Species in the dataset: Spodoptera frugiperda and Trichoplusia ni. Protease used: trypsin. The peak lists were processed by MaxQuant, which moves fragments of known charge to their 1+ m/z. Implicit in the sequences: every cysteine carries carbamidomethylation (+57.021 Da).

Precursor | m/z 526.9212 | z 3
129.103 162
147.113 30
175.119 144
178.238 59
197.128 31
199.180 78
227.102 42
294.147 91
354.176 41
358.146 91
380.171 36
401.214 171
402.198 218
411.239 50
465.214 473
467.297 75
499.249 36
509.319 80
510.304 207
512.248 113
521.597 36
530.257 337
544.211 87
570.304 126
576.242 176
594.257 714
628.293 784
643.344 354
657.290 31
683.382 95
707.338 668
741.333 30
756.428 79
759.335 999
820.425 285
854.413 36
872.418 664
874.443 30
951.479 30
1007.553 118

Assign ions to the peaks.
mz,ion
147.113,y1
294.147,y2
465.214,y4
594.257,y5
707.338,y6
354.176,y6 2+
820.425,y7
402.198,b4
499.249,b5
628.293,b6
759.335,b7
380.171,b7 2+
872.418,b8
129.103,y1-H2O
401.214,y4-CH4SO
530.257,y5-CH4SO
576.242,y5-H2O
643.344,y6-CH4SO
756.428,y7-CH4SO
854.413,b8-H2O
227.102,int PE
358.146,int PEM

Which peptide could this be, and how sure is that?
SKADPEMLLEGNM[Oxidation]K, 99%

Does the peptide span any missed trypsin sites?
missed=1; after K2.

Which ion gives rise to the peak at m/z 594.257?
m/z 594.257 is assigned as y5, that is, the last 5 residues (EGNMK), charge 1+.

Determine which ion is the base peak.
That peak, m/z 759.335, is b7: the first 7 residues (SKADPEM), charge 1+.

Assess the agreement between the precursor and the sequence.
The calculated value is m/z 526.9216, and the resulting error is -0.7 ppm.